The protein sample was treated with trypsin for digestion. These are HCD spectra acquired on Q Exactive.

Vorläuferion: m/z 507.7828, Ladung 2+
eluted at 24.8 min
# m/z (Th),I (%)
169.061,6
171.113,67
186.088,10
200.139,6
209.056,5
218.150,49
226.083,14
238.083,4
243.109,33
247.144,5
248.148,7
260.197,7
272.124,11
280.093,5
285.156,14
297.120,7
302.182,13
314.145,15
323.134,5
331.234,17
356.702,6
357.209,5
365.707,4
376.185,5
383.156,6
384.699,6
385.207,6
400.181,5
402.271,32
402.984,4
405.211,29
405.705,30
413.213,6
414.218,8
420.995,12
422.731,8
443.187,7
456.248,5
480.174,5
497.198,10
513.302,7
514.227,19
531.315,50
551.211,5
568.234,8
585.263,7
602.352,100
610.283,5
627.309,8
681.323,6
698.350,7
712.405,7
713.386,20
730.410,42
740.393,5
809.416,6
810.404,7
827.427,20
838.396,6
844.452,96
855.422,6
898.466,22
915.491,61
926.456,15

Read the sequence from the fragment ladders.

The neutral mass of the precursor (m/z 507.7828, 2+) is 1013.551 Da.

Beginning at water plus a proton (19.018), read the y ions from the C-terminus:
y2 218.150: +199.132 = a gap that fits A + K (order open)
y3 331.234: +113.084 = L/I
y4 402.271: +71.037 = A
y5 531.315: +129.044 = E
y6 602.352: +71.037 = A
y7 730.410: +128.058 = Q
y8 844.452: +114.042 = N
y9 915.491: +71.039 = A
Subtract the last y ion from the whole peptide (MH+): 99.07 = V

b ladder as read from the N-terminus, with a proton (1.007) as the base:
b2 171.113: +170.106 = a gap that fits A + V, or G + L/I (order open)
b3 285.156: +114.043 = N
b4 413.213: +128.057 = Q

So far the sequence reads VANQAEAL<gap 199.132>, with masses in place of the unread parts. Mass does not tell L from I, so L stands for either.

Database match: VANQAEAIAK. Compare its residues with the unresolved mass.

- AK: calculated 199.132, observed 199.132
The peptide's calculated mass is 1013.551 Da.

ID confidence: very high, 99%
Annotation: b2 = 171.113, AN internal = 186.088, y2-H2O = 200.139, y2 = 218.150, NQ internal = 243.109, AEA internal = 272.124, b3 = 285.156, ANQ internal = 314.145, y3 = 331.234, y7-H2O 2+ = 356.702, y7 2+ = 365.707, AEAI internal = 385.207, QAEA internal = 400.181, y4 = 402.271, b4 = 413.213, y8-NH3 2+ = 414.218, y8 2+ = 422.731, NQAE internal = 443.187, y5-H2O = 513.302, y5 = 531.315, y6 = 602.352, y7-H2O = 712.405, y7-NH3 = 713.386, y7 = 730.410, y8-NH3 = 827.427, y8 = 844.452, y9-NH3 = 898.466, y9 = 915.491